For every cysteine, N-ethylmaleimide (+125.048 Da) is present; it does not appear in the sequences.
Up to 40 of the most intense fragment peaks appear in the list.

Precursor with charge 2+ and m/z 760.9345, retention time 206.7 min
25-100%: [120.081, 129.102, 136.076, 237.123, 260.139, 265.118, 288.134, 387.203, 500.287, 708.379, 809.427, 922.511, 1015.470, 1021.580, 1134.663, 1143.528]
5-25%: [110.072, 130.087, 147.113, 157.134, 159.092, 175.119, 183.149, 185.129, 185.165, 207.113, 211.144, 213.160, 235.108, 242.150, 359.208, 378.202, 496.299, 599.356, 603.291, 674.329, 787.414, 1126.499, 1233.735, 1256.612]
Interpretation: (+26.02)-NFVLVLTPDALHR (probable)
Modifications: an acetaldehyde adduct on the N-terminus | Precursor error: +2.2 ppm | Matched intensity: 62% | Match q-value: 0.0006 | Protein match: NAD(+) hydrolase sarm1 (Sarm, Q6IDD9) | Protein positions: 893-905 | Stretches of unproven order: N1-F2, P8-D9, A10-H12
Peak annotations:
110.072,imm. H
120.081,imm. F
157.134,internal AL-CO
175.119,y1
185.129,internal AL
185.165,internal VL-CO
213.160,internal VL
260.139,a2
288.134,b2
359.208,a3
387.203,b3
496.299,y4
500.287,b4
599.356,b5
708.379,y6
809.427,y7
922.511,y8
1021.580,y9
1134.663,y10
1233.735,y11

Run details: The sample material stems from Drosophila melanogaster. Sample details: strain: S2R+; material: cells; genotype: control knockdown (lacZ dsRNA). Digest: trypsin. Measured on Q Exactive Plus (HCD).